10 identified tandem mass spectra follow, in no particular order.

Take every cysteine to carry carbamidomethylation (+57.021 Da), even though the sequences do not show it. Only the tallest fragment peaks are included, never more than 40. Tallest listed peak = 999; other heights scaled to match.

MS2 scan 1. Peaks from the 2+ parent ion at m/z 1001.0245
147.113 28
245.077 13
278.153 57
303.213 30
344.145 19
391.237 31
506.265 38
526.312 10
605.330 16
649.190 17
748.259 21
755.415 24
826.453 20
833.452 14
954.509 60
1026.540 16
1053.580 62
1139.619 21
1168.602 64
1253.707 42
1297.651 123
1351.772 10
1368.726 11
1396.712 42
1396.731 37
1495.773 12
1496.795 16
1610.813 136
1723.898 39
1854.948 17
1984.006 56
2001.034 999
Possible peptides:
1. RLQQTQAQVDEVVDIMK | 99%
Modified residues: none; Elemental formula: C84H145N25O29S; Mass error: -0.8 ppm; Explained intensity: 86%; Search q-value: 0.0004
Labelled peaks:
147.113 28 y1
245.077 13 ?
278.153 57 y2
303.213 30 ?
344.145 19 internal VDE
391.237 31 y3
506.265 38 y4
526.312 10 b4
605.330 16 y5
649.190 17 ?
748.259 21 ?
755.415 24 b6
826.453 20 b7
833.452 14 ?
954.509 60 b8
1026.540 16 ?
1053.580 62 b9
1139.619 21 ?
1168.602 64 b10
1253.707 42 ?
1297.651 123 b11
1351.772 10 ?
1368.726 11 a12
1396.712 42 b12
1396.731 37 ?
1495.773 12 b13
1496.795 16 ?
1610.813 136 b14
1723.898 39 b15
1854.948 17 b16
1984.006 56 ?
2001.034 999 p

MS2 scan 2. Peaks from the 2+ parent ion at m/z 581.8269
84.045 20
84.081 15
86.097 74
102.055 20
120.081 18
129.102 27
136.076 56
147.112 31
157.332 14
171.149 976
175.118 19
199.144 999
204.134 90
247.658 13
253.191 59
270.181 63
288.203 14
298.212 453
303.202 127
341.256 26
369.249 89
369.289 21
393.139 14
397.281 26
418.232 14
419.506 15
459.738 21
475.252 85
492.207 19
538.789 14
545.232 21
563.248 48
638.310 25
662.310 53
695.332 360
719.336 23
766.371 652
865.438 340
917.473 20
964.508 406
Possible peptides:
1. VVVVAGYGDVGK | 99%
Modified residues: none; Elemental formula: C53H87N13O16; Mass error: -0.1 ppm; Explained intensity: 90%; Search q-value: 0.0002
Labelled peaks:
84.045 20 ?
84.081 15 imm. K-NH3
86.097 74 ?
102.055 20 ?
120.081 18 ?
129.102 27 y1-H2O
136.076 56 imm. Y
147.112 31 y1
157.332 14 ?
171.149 976 a2
175.118 19 ?
199.144 999 b2
204.134 90 y2
247.658 13 ?
253.191 59 ?
270.181 63 internal VVA
288.203 14 ?
298.212 453 b3
303.202 127 y3
341.256 26 ?
369.249 89 internal VVVA
369.289 21 ?
393.139 14 internal GYGD
397.281 26 b4
418.232 14 y4
419.506 15 ?
459.738 21 ?
475.252 85 y5
492.207 19 ?
538.789 14 ?
545.232 21 ?
563.248 48 ?
638.310 25 y6
662.310 53 ?
695.332 360 y7
719.336 23 ?
766.371 652 y8
865.438 340 y9
917.473 20 ?
964.508 406 y10

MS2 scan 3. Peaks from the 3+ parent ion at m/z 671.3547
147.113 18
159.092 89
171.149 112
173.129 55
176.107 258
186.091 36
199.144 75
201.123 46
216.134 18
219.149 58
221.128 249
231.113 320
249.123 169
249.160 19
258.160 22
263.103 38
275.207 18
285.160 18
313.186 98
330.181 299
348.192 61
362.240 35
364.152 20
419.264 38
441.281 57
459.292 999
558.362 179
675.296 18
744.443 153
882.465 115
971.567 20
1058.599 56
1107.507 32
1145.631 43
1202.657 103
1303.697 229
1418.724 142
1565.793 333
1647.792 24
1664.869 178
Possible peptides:
1. FTVVFDTGSSNLWVPSKK | 99%
Modified residues: none; Elemental formula: C94H142N22O27; Mass error: +0.4 ppm; Explained intensity: 89%; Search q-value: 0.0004
Labelled peaks:
147.113 18 y1
159.092 89 imm. W
171.149 112 internal VV-CO
173.129 55 internal TV-CO
176.107 258 ?
186.091 36 ?
199.144 75 internal VV
201.123 46 internal TV
216.134 18 internal SK
219.149 58 ?
221.128 249 a2
231.113 320 b2-H2O
249.123 169 b2
249.160 19 ?
258.160 22 ?
263.103 38 internal FD
275.207 18 y2
285.160 18 ?
313.186 98 internal PSK
330.181 299 b3-H2O
348.192 61 b3
362.240 35 y3
364.152 20 internal FDT
419.264 38 ?
441.281 57 y4-H2O
459.292 999 y4
558.362 179 y5
675.296 18 ?
744.443 153 y6
882.465 115 y16^2+
971.567 20 y8
1058.599 56 y9
1107.507 32 ?
1145.631 43 y10
1202.657 103 y11
1303.697 229 y12
1418.724 142 y13
1565.793 333 y14
1647.792 24 ?
1664.869 178 y15

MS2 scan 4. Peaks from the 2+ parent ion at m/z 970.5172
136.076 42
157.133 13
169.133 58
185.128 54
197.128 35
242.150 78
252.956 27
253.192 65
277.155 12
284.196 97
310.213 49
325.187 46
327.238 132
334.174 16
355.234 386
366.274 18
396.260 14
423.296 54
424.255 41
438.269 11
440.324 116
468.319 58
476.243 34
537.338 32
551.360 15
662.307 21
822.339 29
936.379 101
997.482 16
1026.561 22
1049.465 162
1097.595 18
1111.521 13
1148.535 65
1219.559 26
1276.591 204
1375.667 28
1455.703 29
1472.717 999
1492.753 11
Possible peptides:
1. IALGLPVGAVINCADNTGGK | 98%
Modified residues: only the fixed ones; Elemental formula: C83H142N24O27S; Mass error: +0.1 ppm; Explained intensity: 88%; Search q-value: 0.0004
Labelled peaks:
136.076 42 ?
157.133 13 a2
169.133 58 internal PV-CO
185.128 54 b2
197.128 35 internal PV
242.150 78 internal ALG
252.956 27 ?
253.192 65 ?
277.155 12 ?
284.196 97 internal LGL
310.213 49 internal LPV
325.187 46 internal PVGA
327.238 132 a4
334.174 16 ?
355.234 386 b4
366.274 18 ?
396.260 14 ?
423.296 54 ?
424.255 41 internal PVGAV
438.269 11 ?
440.324 116 a5
468.319 58 b5
476.243 34 y5
537.338 32 internal PVGAVI
551.360 15 ?
662.307 21 y7
822.339 29 y8
936.379 101 y9
997.482 16 ?
1026.561 22 ?
1049.465 162 y10
1097.595 18 ?
1111.521 13 ?
1148.535 65 y11
1219.559 26 y12
1276.591 204 y13
1375.667 28 y14
1455.703 29 ?
1472.717 999 y15
1492.753 11 ?

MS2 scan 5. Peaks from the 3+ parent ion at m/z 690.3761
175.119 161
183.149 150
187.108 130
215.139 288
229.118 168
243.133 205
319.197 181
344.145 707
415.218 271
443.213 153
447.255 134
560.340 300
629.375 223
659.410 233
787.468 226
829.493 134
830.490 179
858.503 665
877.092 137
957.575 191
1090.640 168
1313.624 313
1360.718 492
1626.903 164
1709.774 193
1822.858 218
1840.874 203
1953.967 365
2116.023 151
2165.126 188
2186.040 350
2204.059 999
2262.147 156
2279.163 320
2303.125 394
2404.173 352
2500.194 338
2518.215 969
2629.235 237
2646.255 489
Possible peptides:
1. IDDVPITEQTVAQVLQTAK | 99%
Modified residues: none; Elemental formula: C90H153N23O32; Mass error: +0.6 ppm; Explained intensity: 29%; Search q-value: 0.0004
Labelled peaks:
175.119 161 ?
183.149 150 ?
187.108 130 ?
215.139 288 ?
229.118 168 b2
243.133 205 ?
319.197 181 y3
344.145 707 b3
415.218 271 a4
443.213 153 b4
447.255 134 y4
560.340 300 y5
629.375 223 ?
659.410 233 y6
787.468 226 y7
829.493 134 ?
830.490 179 ?
858.503 665 y8
877.092 137 ?
957.575 191 y9
1090.640 168 ?
1313.624 313 ?
1360.718 492 ?
1626.903 164 y15
1709.774 193 ?
1822.858 218 ?
1840.874 203 ?
1953.967 365 ?
2116.023 151 ?
2165.126 188 ?
2186.040 350 ?
2204.059 999 ?
2262.147 156 ?
2279.163 320 ?
2303.125 394 ?
2404.173 352 ?
2500.194 338 ?
2518.215 969 ?
2629.235 237 ?
2646.255 489 ?

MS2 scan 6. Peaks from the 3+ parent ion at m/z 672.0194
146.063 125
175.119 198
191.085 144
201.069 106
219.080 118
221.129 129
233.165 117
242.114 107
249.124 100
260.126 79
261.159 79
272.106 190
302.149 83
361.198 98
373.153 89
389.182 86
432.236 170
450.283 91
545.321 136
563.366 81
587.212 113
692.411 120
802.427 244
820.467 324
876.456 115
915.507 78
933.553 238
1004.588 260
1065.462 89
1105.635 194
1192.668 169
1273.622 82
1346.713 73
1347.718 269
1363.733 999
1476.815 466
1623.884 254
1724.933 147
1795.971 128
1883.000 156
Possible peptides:
1. MSATFIGNSTAIQELFKR | 99%
Modified residues: none; Elemental formula: C89H144N24O27S; Mass error: +0.5 ppm; Explained intensity: 75%; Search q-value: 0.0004
Labelled peaks:
146.063 125 ?
175.119 198 y1
191.085 144 a2
201.069 106 b2-H2O
219.080 118 b2
221.129 129 internal TF-CO
233.165 117 internal FI-CO
242.114 107 internal SAT-H2O
249.124 100 internal TF
260.126 79 internal SAT
261.159 79 internal FI
272.106 190 b3-H2O
302.149 83 ?
361.198 98 ?
373.153 89 b4-H2O
389.182 86 ?
432.236 170 ?
450.283 91 y3
545.321 136 ?
563.366 81 y4
587.212 113 ?
692.411 120 y5
802.427 244 ?
820.467 324 y6
876.456 115 ?
915.507 78 ?
933.553 238 y7
1004.588 260 y8
1065.462 89 ?
1105.635 194 y9
1192.668 169 y10
1273.622 82 ?
1346.713 73 y12-NH3
1347.718 269 ?
1363.733 999 y12
1476.815 466 y13
1623.884 254 y14
1724.933 147 y15
1795.971 128 y16
1883.000 156 y17

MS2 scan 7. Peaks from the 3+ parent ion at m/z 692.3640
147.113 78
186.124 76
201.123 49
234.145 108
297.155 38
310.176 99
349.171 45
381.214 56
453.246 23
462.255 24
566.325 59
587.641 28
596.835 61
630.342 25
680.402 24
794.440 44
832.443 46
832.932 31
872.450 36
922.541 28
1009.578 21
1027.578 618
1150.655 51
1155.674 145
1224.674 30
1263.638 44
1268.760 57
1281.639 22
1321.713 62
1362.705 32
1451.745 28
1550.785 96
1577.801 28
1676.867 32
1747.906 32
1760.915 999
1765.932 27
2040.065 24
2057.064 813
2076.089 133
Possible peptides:
1. EGKPLNDEERNLLSVAYK | 98%
Modified residues: none; Elemental formula: C90H147N25O31; Mass error: +0.3 ppm; Explained intensity: 44%; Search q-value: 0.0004
Labelled peaks:
147.113 78 y1
186.124 76 internal GK
201.123 49 internal LS
234.145 108 ?
297.155 38 b3-H2O
310.176 99 y2
349.171 45 ?
381.214 56 y3
453.246 23 ?
462.255 24 ?
566.325 59 ?
587.641 28 y15^3+
596.835 61 y10^2+
630.342 25 y16^3+
680.402 24 y6
794.440 44 ?
832.443 46 y14^2+
832.932 31 ?
872.450 36 y15-NH3^2+
922.541 28 ?
1009.578 21 ?
1027.578 618 ?
1150.655 51 ?
1155.674 145 ?
1224.674 30 ?
1263.638 44 ?
1268.760 57 ?
1281.639 22 ?
1321.713 62 y11
1362.705 32 ?
1451.745 28 ?
1550.785 96 y13
1577.801 28 b14-H2O
1676.867 32 b15-H2O
1747.906 32 b16-H2O
1760.915 999 y15
1765.932 27 b16
2040.065 24 ?
2057.064 813 ?
2076.089 133 ?

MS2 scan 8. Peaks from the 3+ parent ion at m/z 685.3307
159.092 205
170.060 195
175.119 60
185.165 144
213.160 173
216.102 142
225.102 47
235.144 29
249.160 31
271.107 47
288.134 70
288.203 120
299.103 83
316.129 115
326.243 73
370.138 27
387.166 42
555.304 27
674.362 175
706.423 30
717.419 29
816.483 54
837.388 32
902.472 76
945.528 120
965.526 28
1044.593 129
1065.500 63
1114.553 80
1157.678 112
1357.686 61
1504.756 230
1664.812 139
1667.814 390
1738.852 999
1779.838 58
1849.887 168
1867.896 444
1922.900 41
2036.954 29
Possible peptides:
1. WEAYFSRPDIDAWELR | 99%
Modified residues: none; Elemental formula: C96H132N24O27; Mass error: +0.4 ppm; Explained intensity: 63%; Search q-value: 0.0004
Labelled peaks:
159.092 205 imm. W
170.060 195 ?
175.119 60 y1
185.165 144 ?
213.160 173 ?
216.102 142 ?
225.102 47 ?
235.144 29 ?
249.160 31 ?
271.107 47 ?
288.134 70 a2
288.203 120 y2
299.103 83 ?
316.129 115 b2
326.243 73 ?
370.138 27 ?
387.166 42 b3
555.304 27 ?
674.362 175 y5
706.423 30 ?
717.419 29 ?
816.483 54 ?
837.388 32 ?
902.472 76 y7
945.528 120 ?
965.526 28 ?
1044.593 129 ?
1065.500 63 ?
1114.553 80 y9
1157.678 112 ?
1357.686 61 y11
1504.756 230 y12
1664.812 139 ?
1667.814 390 y13
1738.852 999 y14
1779.838 58 ?
1849.887 168 y15-H2O
1867.896 444 y15
1922.900 41 ?
2036.954 29 ?

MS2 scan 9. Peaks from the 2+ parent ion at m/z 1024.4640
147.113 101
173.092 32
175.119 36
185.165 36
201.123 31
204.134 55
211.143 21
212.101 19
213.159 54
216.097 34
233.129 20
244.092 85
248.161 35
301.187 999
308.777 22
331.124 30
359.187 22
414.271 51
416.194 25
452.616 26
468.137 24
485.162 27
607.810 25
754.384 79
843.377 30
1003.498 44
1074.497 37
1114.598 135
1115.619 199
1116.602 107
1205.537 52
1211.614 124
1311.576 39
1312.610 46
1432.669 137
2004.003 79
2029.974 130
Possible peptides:
1. NEDGSLNLMNWECAIPGK | 90%
Modified residues: only the fixed ones; Elemental formula: C86H134N24O30S2; Mass error: -0.2 ppm; Explained intensity: 55%; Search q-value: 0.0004
Labelled peaks:
147.113 101 y1
173.092 32 ?
175.119 36 ?
185.165 36 ?
201.123 31 internal SL
204.134 55 y2
211.143 21 internal IP
212.101 19 ?
213.159 54 ?
216.097 34 a2
233.129 20 ?
244.092 85 b2
248.161 35 ?
301.187 999 y3
308.777 22 ?
331.124 30 a3
359.187 22 ?
414.271 51 y4
416.194 25 ?
452.616 26 ?
468.137 24 ?
485.162 27 b5-H2O
607.810 25 ?
754.384 79 ?
843.377 30 b8
1003.498 44 ?
1074.497 37 y9
1114.598 135 ?
1115.619 199 ?
1116.602 107 ?
1205.537 52 y10
1211.614 124 ?
1311.576 39 ?
1312.610 46 ?
1432.669 137 y12
2004.003 79 ?
2029.974 130 ?

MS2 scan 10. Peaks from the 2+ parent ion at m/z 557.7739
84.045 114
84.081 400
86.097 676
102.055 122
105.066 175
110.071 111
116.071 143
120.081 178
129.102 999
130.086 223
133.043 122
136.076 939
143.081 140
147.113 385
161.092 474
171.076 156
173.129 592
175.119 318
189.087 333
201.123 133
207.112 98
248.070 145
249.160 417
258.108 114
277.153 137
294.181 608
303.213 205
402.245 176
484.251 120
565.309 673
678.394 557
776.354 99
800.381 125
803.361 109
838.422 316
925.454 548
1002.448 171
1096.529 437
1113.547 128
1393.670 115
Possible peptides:
1. TSSCLYNIR isolated at M+1 | 90%
Modified residues: only the fixed ones; Elemental formula: C46H76N14O16S; Explained intensity: 51%
Labelled peaks:
84.045 114 ?
84.081 400 ?
86.097 676 imm. L/I
102.055 122 ?
105.066 175 ?
110.071 111 ?
116.071 143 ?
120.081 178 ?
129.102 999 ?
130.086 223 ?
133.043 122 imm. C(cam)
136.076 939 imm. Y
143.081 140 ?
147.113 385 ?
161.092 474 a2
171.076 156 b2-H2O
173.129 592 ?
175.119 318 y1
189.087 333 b2
201.123 133 ?
207.112 98 ?
248.070 145 internal SC
249.160 417 internal LY-CO
258.108 114 b3-H2O
277.153 137 internal LY
294.181 608 ?
303.213 205 ?
402.245 176 y3
484.251 120 ?
565.309 673 y4
678.394 557 y5
776.354 99 ?
800.381 125 ?
803.361 109 ?
838.422 316 y6
925.454 548 y7
1002.448 171 ?
1096.529 437 ?
1113.547 128 ?
1393.670 115 ?

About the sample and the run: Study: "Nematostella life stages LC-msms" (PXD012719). The sample under study is from Nematostella vectensis. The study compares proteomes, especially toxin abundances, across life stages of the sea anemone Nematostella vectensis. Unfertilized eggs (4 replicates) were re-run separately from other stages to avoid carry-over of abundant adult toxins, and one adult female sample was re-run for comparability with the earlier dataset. Cleavage enzyme: trypsin. Instrument = Q Exactive. Fragments with a clear isotope pattern were recalculated as singly charged ions.